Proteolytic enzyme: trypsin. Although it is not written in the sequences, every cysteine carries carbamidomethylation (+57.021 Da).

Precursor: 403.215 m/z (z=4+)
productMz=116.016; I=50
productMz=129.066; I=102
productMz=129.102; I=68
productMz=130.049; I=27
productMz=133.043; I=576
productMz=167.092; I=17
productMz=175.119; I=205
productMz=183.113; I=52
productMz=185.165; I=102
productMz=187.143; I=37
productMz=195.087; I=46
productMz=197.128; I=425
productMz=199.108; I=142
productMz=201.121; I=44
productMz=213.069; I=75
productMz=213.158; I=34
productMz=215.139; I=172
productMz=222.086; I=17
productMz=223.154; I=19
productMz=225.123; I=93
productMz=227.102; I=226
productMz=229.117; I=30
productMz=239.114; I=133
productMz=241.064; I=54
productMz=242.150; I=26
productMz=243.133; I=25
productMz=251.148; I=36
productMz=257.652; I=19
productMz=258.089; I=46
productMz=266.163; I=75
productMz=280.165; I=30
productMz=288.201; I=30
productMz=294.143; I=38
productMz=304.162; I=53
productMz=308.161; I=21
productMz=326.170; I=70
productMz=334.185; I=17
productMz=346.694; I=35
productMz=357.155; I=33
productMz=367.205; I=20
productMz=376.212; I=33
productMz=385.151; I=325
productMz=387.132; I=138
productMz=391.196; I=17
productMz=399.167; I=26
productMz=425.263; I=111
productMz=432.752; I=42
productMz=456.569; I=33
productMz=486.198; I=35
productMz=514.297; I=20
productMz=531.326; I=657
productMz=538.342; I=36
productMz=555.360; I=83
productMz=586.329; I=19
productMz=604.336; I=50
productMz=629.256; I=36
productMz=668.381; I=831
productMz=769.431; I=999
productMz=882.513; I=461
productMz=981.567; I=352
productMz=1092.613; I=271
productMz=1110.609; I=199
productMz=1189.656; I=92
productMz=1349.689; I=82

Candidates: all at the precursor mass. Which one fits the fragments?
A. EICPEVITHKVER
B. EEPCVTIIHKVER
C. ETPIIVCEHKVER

A, that is, EICPEVITHKVER.

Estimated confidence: 99%
Ion assignments:
imm(C(cam)): 133.043
y1: 175.119
internal VI-CO: 185.165
internal PE-CO: 199.108
internal EV-CO: 201.121
internal VI: 213.158
a2: 215.139
b2-H2O: 225.123
internal PE: 227.102
internal EV: 229.117
internal TH: 239.114
b2: 243.133
y4-NH3++: 257.652
internal CP: 258.089
y4++: 266.163
y2: 304.162
internal PEV-H2O: 308.161
internal PEV: 326.170
internal THK: 367.205
y6-H2O++: 376.212
b3-H2O: 385.151
internal CPE: 387.132
y7-H2O++: 432.752
y11+++: 456.569
internal CPEV: 486.198
y4-NH3: 514.297
y4: 531.326
y10++: 604.336
b5: 629.256
y5: 668.381
y6: 769.431
y7: 882.513
y8: 981.567
y9-H2O: 1092.613
y9: 1110.609
y10-H2O: 1189.656
y11-H2O: 1349.689